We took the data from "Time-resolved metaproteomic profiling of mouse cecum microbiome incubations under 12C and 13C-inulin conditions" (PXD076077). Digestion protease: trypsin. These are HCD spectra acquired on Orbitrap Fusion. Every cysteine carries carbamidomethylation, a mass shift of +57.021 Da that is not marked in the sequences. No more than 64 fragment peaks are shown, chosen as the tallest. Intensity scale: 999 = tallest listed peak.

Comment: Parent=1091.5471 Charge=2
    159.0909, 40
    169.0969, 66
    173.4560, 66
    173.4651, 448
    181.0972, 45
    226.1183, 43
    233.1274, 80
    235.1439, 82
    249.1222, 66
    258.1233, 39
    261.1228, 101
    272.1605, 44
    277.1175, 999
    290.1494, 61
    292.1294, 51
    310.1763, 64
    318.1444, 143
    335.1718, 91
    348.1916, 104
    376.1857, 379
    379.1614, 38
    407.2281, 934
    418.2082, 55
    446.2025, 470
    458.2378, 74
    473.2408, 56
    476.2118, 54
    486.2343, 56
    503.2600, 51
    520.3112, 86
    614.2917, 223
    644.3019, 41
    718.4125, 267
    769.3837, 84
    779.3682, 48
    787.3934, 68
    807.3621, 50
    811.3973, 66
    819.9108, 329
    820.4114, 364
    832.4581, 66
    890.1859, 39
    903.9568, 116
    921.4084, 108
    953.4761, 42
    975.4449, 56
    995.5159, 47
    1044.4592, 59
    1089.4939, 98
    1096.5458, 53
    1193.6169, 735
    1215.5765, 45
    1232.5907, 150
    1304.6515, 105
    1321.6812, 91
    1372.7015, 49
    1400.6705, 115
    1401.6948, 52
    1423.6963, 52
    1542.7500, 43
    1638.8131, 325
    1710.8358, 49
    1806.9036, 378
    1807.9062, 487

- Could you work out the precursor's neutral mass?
  2181.080 Da [(m/z − 1.00728) × 2].

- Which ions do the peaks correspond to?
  [(310.1763, "y2 +YK"), (407.2281, "y3 +P"), (520.3112, "y4 +L"), (718.4125, "y6 +PT"), (832.4581, "y7 +N"), (995.5159, "y8 +Y"), (1193.6169, "y10 +PT"), (1321.6812, "y11 +Q"), (1638.8131, "y14 +PGY"), (819.9108, "y14(2+)"), (1806.9036, "y16 +PA"), (903.9568, "y16(2+)"), (277.1175, "b2 +[+42.0106]-AY"), (376.1857, "b3 +V"), (473.2408, "b4 +P"), (1304.6515, "y11-17"), (811.3973, "y14-17(2+)"), (249.1222, "a2"), (348.1916, "a3"), (169.0969, "internal PA"), (226.1183, "internal QP"), (233.1274, "internal PY-28"), (261.1228, "internal PY"), (292.1294, "internal YQ"), (318.1444, "internal PGY"), (379.1614, "internal TYN"), (446.2025, "internal PGYQ"), (476.2118, "internal PTYN"), (486.2343, "internal PAPGY"), (614.2917, "internal PAPGYQ"), (644.3019, "internal PGYQPT"), (820.4114, "y14(2+) 13C"), (1807.9062, "y16 13C")]

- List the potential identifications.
  [+42.0106]-AYVPAPGYQPTYNPTLPYK
Est. probability: 0.99

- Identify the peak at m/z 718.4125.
  At m/z 718.4125: y6, corresponding to the last 6 residues (PTLPYK), charge 1+.

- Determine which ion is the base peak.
  Identity of m/z 277.1175: b2 - the first 2 residues (AY), charge 1+.